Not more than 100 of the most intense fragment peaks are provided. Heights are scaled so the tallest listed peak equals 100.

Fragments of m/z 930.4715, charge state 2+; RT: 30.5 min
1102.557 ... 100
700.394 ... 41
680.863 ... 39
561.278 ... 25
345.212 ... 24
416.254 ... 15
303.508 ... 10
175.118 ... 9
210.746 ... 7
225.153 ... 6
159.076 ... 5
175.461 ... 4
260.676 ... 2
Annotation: 345.212 [y3] | 416.254 [y4] | 700.394 [y8] | 1102.557 [y12] | 159.076 [b2]
Ranked matches: {"SAADAAGTISESVAGGVAPTK": 0.90}
Monoisotopic mass: 1858.9272 Da; Intensity explained: 65%; Backbone bonds with an ion: 5 of 20; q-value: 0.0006; Organism: Chlamydomonas reinhardtii; Observed mass: 1858.928 Da

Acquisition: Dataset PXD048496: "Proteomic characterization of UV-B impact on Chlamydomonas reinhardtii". The sample comes from Chlamydomonas reinhardtii. Conditions of this sample: material: cells, membrane-enriched pellet; treatment: control (UV-B blocked); time: 16 h; medium: High Salt Medium. Digest: trypsin. The mass spectrometer was Q Exactive HF.